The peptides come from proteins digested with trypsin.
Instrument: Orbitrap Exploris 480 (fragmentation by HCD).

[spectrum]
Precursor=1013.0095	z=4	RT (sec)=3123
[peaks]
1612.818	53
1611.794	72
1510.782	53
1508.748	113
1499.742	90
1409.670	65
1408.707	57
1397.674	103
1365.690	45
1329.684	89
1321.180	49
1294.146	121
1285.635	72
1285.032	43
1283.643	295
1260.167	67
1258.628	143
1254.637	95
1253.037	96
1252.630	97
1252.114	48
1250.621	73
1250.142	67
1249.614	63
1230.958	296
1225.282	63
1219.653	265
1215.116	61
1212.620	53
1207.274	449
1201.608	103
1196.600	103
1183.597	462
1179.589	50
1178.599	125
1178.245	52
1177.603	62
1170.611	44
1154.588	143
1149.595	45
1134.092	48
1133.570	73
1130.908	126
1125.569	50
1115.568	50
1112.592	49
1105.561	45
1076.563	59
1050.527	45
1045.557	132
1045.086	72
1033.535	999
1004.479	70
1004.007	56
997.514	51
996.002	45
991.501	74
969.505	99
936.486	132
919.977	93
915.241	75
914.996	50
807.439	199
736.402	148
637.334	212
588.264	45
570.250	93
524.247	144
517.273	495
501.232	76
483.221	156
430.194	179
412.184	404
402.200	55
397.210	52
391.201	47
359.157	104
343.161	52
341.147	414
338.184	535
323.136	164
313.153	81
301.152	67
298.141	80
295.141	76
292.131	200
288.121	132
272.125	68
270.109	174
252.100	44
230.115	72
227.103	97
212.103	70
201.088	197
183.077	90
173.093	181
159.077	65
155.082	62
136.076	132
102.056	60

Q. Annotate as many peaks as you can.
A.
338.184 y(2) +YR
524.247 y(4) +AD
637.334 y(5) +I
736.402 y(6) +V
807.439 y(7) +A
936.486 y(8) +E
1033.535 y(9) +P
517.273 y(9)++
1196.600 y(10) +Y
1283.643 y(11) +S
1397.674 y(12) +N
1611.794 y(14) +TL
1050.527 y(27)+++
1130.908 y(29)+++ +QL
1154.588 y(30)+++ +A
1183.597 y(31)+++ +S
1207.274 y(32)+++ +A
1230.958 y(33)+++ +A
1254.637 y(34)+++ +A
201.088 b(2) +EA
288.121 b(3) +S
359.157 b(4) +A
430.194 b(5) +A
501.232 b(6) +A
588.264 b(7) +S
1508.748 b(28)++
1178.599 y(10)-H2O
1329.684 y(23)-NH3++
183.077 b(2)-H2O
270.109 b(3)-H2O
341.147 b(4)-H2O
412.184 b(5)-H2O
483.221 b(6)-H2O
570.250 b(7)-H2O
1499.742 b(28)-H2O++
102.056 a(1)
173.093 a(2)
402.200 a(5)
159.077 int(AS)
212.103 int(ASA-H2O)
227.103 int(PE)
230.115 int(ASA)
298.141 int(PEA)
301.152 int(ASAA)
397.210 int(PEAV)
136.076 imm(Y)

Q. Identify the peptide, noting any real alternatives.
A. EASAAASAQLEDMVREVSDHLKVTLNSYPEAVIADYR
Est. probability: 99%